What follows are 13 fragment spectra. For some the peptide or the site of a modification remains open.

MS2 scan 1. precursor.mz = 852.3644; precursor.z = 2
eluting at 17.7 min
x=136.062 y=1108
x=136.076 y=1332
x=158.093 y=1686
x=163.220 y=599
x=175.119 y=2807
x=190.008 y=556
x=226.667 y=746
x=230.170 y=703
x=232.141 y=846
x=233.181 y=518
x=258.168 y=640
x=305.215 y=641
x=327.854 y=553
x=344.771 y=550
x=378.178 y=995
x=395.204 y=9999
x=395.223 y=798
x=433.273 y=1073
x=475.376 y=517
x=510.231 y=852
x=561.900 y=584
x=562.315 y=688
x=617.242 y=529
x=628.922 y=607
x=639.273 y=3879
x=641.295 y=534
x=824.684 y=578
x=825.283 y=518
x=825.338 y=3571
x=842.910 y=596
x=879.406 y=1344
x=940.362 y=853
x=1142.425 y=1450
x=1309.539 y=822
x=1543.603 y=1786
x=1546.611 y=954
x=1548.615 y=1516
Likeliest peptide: [TMTpro]-QESDDADEDYGR
Est. probability: 0.99
Elemental formula: C62[13C]7H103N17[15N]2O31
Error: -5.9 ppm
Share of listed intensity explained: 68%
What each peak is: 175.119 y1; 232.141 y2; 395.204 y3; 510.231 y4; 639.273 y5; 825.338 y7; 940.362 y8; 1142.425 y10; 433.273 b1; 562.315 b2; 879.406 b5; 1309.539 b9; 158.093 y1-NH3; 378.178 y3-NH3; 136.076 imm Y; 305.215 cleaved tag

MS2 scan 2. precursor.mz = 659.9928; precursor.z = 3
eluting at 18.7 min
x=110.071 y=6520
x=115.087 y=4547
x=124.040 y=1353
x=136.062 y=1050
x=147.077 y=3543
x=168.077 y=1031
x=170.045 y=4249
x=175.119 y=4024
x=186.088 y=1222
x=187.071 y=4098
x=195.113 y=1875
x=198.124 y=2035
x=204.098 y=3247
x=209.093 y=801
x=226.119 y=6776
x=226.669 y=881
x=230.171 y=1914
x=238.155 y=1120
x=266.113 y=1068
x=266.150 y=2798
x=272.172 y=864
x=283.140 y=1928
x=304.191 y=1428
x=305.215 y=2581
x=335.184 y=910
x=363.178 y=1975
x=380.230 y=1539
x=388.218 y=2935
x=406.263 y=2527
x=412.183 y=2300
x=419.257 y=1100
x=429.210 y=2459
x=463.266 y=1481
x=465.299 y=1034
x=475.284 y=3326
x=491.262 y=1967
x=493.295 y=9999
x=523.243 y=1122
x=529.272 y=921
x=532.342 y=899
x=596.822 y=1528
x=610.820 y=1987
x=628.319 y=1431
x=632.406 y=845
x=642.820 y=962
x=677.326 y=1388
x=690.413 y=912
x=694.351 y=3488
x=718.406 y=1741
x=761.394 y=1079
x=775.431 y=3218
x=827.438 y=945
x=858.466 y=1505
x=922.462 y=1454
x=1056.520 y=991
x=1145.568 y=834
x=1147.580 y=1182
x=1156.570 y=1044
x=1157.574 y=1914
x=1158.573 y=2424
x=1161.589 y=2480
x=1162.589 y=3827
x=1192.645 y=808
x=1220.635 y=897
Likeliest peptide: [TMTpro]-TSPQGM[Oxidation]PQHPPAPQGQ
Est. probability: 0.99
Elemental formula: C78[13C]7H133N23[15N]2O27S
Error: -6.7 ppm
Share of listed intensity explained: 52%
What each peak is: 147.077 y1; 204.098 y2; 429.210 y4; 694.351 y7; 1056.520 y10; 406.263 b1; 493.295 b2; 718.406 b4; 775.431 b5; 922.462 b6; 1147.580 b8; 642.820 b9^2; 186.088 y2-H2O; 187.071 y2-NH3; 412.183 y4-NH3; 677.326 y7-NH3; 475.284 b2-H2O; 858.466 b6-CH4SO; 1220.635 b9-CH4SO; 465.299 a2; 690.413 a4; 266.150 int. PPA; 283.140 int. PQG; 363.178 int. PQH; 491.262 int. PPAPQ; 628.319 int. PQHPPA; 110.071 imm H; 305.215 cleaved tag

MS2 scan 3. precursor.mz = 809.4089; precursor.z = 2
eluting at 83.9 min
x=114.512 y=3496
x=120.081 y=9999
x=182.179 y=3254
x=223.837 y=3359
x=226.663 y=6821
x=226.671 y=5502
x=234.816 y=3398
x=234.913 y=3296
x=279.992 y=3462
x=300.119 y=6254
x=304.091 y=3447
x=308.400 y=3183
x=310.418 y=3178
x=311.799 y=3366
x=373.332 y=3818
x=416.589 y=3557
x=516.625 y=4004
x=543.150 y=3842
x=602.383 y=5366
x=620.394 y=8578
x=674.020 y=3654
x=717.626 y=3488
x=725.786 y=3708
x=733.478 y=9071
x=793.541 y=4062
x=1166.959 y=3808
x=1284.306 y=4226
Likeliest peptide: [TMTpro]-LTTLPSDFC[Methylthio]GLT
Est. probability: 0.55
What each peak is: 620.394 b3; 733.478 b4; 602.383 b3-H2O; 300.119 int. PSD; 120.081 imm F

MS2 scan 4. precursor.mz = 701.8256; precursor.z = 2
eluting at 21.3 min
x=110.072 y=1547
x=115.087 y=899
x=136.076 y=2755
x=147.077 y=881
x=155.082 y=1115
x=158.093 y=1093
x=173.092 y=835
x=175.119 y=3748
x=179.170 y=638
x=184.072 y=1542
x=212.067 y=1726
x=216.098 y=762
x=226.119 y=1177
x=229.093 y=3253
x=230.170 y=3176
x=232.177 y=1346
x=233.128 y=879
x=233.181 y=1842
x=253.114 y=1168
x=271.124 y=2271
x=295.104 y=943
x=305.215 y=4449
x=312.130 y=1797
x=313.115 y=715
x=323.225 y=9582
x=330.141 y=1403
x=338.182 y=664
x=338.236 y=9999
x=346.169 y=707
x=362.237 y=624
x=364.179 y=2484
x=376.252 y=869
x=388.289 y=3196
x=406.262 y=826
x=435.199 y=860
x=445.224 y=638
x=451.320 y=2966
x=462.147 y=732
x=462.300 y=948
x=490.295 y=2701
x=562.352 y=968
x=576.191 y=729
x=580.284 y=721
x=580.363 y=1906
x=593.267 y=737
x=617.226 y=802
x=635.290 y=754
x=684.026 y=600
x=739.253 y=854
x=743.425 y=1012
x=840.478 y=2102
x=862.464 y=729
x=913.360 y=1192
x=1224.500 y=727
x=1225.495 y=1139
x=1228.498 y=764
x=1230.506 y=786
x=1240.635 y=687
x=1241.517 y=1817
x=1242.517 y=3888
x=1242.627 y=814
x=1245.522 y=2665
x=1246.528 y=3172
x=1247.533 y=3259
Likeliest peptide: [TMTpro]-GQPC[Methylthio]SQNYR
Est. probability: 0.75
What each peak is: 175.119 y1; 338.182 y2; 580.284 y4; 913.360 y7; 362.237 b1; 490.295 b2; 158.093 y1-NH3; 435.199 y3-NH3; 462.300 a2; 136.076 imm Y; 305.215 cleaved tag

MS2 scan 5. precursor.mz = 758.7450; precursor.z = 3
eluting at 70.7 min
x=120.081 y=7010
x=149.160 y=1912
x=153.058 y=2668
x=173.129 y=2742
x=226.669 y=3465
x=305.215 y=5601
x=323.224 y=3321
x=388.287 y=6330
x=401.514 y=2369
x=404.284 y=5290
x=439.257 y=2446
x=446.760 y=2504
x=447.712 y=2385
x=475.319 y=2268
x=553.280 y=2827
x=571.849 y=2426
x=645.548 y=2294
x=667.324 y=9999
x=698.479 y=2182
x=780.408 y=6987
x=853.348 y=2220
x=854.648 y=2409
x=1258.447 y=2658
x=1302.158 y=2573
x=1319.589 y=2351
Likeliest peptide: [TMTpro]-VC[Methylthio]NLIDSGTK[TMTpro]EGASIL
Est. probability: 0.85
Elemental formula: C85[13C]14H170N20[15N]4O31S2
Error: -5.5 ppm
Share of listed intensity explained: 34%
What each peak is: 404.284 b1; 553.280 b2; 667.324 b3; 780.408 b4; 305.215 cleaved tag

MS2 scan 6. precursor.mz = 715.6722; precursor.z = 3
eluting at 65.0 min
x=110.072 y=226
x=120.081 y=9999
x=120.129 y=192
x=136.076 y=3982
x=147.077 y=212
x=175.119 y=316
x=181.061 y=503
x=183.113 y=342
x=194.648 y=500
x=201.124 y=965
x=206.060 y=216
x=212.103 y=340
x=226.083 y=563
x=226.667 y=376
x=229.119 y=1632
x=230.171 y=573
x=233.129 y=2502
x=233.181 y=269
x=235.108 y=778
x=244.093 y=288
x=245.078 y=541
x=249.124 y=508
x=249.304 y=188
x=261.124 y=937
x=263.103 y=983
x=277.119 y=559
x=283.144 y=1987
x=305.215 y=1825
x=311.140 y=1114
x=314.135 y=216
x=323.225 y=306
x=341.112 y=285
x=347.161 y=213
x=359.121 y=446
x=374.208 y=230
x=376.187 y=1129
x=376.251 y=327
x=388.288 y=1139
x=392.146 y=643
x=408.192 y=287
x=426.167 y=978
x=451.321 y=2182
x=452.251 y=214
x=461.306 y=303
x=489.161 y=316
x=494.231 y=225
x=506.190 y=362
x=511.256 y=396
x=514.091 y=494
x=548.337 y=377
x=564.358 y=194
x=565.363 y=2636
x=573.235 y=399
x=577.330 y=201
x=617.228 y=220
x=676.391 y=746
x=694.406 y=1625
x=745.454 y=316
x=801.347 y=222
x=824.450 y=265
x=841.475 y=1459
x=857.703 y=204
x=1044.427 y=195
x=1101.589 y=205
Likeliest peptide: IDFYFDENPYFENK[TMTpro]
Est. probability: 0.99
Elemental formula: C96[13C]7H138N18[15N]2O30
Error: -5.4 ppm
Share of listed intensity explained: 82%
What each peak is: 451.321 y1; 565.363 y2; 694.406 y3; 841.475 y4; 1101.589 y6; 229.119 b2; 376.187 b3; 801.347 b6; 1044.427 b8; 548.337 y2-NH3; 676.391 y3-H2O; 824.450 y4-NH3; 201.124 a2; 212.103 int. NP; 226.083 int. EN-H2O; 233.129 int. PY-CO; 235.108 int. DF-CO; 244.093 int. EN; 245.078 int. DE; 249.124 int. FE-CO; 261.124 int. PY; 263.103 int. DF; 277.119 int. FE; 283.144 int. FY-CO; 311.140 int. FY; 341.112 int. DEN-H2O; 359.121 int. DEN; 392.146 int. FDE; 408.192 int. PYF; 426.167 int. DFY; 506.190 int. FDEN; 573.235 int. DFYF; 120.081 imm F; 136.076 imm Y; 305.215 cleaved tag

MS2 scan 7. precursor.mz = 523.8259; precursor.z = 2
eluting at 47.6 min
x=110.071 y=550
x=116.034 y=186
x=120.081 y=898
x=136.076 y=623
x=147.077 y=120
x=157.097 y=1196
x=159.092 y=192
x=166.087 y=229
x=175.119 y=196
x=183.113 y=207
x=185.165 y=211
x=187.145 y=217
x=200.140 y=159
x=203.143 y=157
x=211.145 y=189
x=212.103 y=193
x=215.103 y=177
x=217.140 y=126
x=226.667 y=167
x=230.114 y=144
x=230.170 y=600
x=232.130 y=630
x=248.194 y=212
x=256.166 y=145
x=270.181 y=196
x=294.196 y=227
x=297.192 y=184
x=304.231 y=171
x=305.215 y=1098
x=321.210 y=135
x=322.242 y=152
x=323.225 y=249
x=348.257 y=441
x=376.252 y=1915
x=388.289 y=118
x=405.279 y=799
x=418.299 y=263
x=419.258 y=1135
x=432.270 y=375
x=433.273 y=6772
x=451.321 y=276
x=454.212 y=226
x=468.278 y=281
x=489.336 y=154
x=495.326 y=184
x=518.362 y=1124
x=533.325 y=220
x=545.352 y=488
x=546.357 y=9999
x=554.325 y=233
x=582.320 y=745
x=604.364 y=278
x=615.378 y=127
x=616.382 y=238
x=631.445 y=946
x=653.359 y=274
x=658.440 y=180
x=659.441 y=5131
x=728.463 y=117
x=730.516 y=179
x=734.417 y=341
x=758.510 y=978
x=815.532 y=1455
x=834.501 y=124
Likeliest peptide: [TMTpro]-QLIVGVN
Est. probability: 0.90
Elemental formula: C41[13C]7H84N10[15N]2O13
Error: -8.0 ppm
Share of listed intensity explained: 67%
What each peak is: 232.130 y2; 433.273 b1; 546.357 b2; 659.441 b3; 758.510 b4; 815.532 b5; 116.034 y1-NH3; 215.103 y2-NH3; 405.279 a1; 518.362 a2; 631.445 a3; 730.516 a4; 157.097 int. VG; 256.166 int. VGV; 270.181 int. IVG; 305.215 cleaved tag

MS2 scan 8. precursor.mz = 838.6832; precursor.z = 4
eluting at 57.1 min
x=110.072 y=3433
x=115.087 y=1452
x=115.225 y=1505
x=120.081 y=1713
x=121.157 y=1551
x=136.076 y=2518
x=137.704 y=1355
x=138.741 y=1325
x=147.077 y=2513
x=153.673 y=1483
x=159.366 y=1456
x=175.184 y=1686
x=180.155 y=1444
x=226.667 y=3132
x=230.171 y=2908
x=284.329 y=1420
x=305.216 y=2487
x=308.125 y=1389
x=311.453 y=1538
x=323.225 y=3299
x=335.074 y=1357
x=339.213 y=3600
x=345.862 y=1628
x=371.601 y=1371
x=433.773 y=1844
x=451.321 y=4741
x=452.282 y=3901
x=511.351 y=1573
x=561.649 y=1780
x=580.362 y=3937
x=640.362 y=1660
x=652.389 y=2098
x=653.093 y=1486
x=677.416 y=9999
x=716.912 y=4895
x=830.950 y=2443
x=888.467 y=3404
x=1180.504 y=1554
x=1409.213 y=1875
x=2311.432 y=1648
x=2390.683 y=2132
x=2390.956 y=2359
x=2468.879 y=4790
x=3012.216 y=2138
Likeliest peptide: [TMTpro]-TTFPRPVTVEPMDQLDDEEGLPEK[TMTpro]
Est. probability: 0.90
Elemental formula: C135[13C]14H237N31[15N]4O49S
Error: -4.9 ppm
Share of listed intensity explained: 36%
What each peak is: 451.321 y1; 580.362 y2; 677.416 y3; 339.213 y3^2; 652.389 b9^2; 716.912 b10^2; 830.950 b12^2; 888.467 b13^2; 120.081 imm F; 305.216 cleaved tag

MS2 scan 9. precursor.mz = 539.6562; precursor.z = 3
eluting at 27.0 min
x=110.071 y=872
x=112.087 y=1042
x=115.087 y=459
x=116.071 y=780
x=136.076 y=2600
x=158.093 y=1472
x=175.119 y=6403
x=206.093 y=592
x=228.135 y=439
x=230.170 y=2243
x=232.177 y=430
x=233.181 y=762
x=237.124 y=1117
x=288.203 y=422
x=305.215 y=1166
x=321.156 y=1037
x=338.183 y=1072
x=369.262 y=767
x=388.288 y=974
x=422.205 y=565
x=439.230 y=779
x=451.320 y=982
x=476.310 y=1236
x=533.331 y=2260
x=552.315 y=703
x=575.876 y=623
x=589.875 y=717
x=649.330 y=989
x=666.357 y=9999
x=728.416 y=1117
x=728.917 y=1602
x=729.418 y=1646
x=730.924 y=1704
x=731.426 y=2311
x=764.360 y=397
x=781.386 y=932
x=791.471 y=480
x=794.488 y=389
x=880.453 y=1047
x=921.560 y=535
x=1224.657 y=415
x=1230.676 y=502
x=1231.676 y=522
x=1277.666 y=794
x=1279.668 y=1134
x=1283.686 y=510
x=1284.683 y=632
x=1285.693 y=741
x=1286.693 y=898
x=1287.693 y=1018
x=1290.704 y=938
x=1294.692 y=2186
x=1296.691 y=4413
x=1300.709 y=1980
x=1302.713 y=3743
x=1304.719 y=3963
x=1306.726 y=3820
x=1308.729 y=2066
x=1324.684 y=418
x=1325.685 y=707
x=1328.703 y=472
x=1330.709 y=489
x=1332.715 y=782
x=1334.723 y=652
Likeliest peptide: [TMTpro]-K[TMTpro]VDNLTYR
Est. probability: 0.99
Elemental formula: C60[13C]14H123N15[15N]4O20
Error: -4.6 ppm
Share of listed intensity explained: 39%
What each peak is: 175.119 y1; 338.183 y2; 439.230 y3; 552.315 y4; 666.357 y5; 781.386 y6; 880.453 y7; 369.262 b1^2; 476.310 b3^2; 533.331 b4^2; 589.875 b5^2; 158.093 y1-NH3; 321.156 y2-NH3; 422.205 y3-NH3; 649.330 y5-NH3; 764.360 y6-NH3; 112.087 imm R-NH3; 136.076 imm Y; 305.215 cleaved tag

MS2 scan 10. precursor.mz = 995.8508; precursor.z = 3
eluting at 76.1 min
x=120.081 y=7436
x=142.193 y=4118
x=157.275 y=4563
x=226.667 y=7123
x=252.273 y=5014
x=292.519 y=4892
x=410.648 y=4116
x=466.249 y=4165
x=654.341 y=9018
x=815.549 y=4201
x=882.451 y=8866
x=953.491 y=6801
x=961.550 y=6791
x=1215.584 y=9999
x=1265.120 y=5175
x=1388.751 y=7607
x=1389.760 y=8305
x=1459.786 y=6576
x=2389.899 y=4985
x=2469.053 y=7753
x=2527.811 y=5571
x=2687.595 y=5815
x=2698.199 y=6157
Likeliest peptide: [TMTpro]-SFDIDAFDPTLAPATGTPVVGGLTYR
Est. probability: 0.90
Elemental formula: C130[13C]7H210N30[15N]2O42
Error: -5.0 ppm
Share of listed intensity explained: 49%
What each peak is: 961.550 y9; 1388.751 y14; 1459.786 y15; 654.341 b3; 882.451 b5; 953.491 b6; 1215.584 b8; 120.081 imm F; 1389.760 y14 M+1

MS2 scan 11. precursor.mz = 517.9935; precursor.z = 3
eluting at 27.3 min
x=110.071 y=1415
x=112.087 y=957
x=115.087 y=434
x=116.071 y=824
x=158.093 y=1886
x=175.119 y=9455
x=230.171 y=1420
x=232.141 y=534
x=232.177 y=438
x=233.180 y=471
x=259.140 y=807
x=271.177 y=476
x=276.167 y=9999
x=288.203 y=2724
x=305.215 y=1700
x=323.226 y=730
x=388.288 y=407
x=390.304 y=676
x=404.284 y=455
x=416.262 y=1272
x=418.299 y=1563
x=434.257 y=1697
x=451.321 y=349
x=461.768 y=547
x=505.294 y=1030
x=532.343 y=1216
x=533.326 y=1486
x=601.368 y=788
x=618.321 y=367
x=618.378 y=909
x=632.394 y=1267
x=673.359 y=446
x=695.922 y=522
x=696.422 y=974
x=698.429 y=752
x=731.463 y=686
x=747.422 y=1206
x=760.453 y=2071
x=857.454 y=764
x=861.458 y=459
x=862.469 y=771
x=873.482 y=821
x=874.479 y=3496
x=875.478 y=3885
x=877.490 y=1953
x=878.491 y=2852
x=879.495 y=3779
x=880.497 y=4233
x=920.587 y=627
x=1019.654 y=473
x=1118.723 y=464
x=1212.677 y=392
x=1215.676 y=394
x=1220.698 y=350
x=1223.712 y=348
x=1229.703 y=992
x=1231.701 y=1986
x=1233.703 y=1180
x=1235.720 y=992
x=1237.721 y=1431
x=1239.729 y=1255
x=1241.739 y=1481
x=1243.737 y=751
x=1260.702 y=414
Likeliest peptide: [TMTpro]-EVVVVK[TMTpro]DR
Est. probability: 0.98
Elemental formula: C57[13C]14H124N14[15N]4O19
Error: -3.5 ppm
Share of listed intensity explained: 23%
What each peak is: 175.119 y1; 920.587 y5; 1019.654 y6; 1118.723 y7; 434.257 b1; 533.326 b2; 632.394 b3; 731.463 b4; 158.093 y1-NH3; 112.087 imm R-NH3; 305.215 cleaved tag

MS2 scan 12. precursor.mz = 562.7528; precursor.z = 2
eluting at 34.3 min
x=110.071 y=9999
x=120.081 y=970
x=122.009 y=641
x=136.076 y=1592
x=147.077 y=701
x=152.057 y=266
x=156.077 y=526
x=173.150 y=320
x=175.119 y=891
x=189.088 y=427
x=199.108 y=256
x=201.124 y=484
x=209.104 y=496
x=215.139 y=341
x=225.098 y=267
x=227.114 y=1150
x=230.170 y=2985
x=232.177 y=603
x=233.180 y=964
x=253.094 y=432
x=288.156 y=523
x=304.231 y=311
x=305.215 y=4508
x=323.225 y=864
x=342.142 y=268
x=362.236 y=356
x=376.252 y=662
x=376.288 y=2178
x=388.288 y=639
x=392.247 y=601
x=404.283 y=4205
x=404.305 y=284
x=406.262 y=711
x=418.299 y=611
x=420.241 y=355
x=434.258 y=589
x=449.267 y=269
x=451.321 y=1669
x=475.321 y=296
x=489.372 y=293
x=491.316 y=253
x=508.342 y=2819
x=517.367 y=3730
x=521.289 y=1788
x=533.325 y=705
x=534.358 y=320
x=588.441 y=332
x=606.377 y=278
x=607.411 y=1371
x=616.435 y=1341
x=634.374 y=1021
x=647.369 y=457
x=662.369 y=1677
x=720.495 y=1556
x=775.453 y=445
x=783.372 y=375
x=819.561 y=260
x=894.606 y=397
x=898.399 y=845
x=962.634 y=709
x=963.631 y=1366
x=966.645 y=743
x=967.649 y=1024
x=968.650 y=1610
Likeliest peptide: [TMTpro]-TDLC[Methylthio]DHA
Est. probability: 0.35
What each peak is: 227.114 y2; 342.142 y3; 406.262 b1; 521.289 b2; 634.374 b3; 783.372 b4; 898.399 b5; 209.104 y2-H2O; 606.377 a3; 110.071 imm H; 305.215 cleaved tag

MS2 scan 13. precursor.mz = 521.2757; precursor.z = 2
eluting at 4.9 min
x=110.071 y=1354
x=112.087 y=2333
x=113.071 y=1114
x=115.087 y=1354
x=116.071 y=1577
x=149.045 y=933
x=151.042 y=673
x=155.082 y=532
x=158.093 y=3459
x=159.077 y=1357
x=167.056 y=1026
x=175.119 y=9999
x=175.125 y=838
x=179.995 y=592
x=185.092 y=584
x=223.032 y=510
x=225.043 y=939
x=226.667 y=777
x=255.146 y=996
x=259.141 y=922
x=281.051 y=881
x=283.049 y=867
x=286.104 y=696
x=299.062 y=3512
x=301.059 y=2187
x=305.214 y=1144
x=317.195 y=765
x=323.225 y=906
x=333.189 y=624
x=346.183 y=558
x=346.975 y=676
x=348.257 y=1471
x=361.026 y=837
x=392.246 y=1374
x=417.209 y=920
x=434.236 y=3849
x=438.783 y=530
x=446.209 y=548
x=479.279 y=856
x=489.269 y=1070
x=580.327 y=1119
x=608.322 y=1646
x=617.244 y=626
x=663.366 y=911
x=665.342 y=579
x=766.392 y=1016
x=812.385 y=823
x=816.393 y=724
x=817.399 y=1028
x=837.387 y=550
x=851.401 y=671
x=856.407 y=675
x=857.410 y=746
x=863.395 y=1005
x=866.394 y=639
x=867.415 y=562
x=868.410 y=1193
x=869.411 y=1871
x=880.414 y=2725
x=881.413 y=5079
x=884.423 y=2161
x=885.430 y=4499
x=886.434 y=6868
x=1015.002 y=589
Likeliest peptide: [TMTpro]-SSETGTR
Est. probability: 0.99
Elemental formula: C35[13C]7H73N11[15N]2O17
Error: -5.2 ppm
Share of listed intensity explained: 31%
What each peak is: 175.119 y1; 333.189 y3; 434.236 y4; 392.246 b1; 479.279 b2; 608.322 b3; 766.392 b5; 158.093 y1-NH3; 259.141 y2-NH3; 417.209 y4-NH3; 580.327 a3; 112.087 imm R-NH3; 305.214 cleaved tag

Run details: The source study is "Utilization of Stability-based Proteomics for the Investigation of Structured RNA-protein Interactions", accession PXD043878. The sample is from Homo sapiens. Conditions of this sample: strain: LNCaP; material: nuclear lysate. The proteins were cleaved with trypsin. How were the spectra acquired? On Orbitrap Exploris 480, using HCD.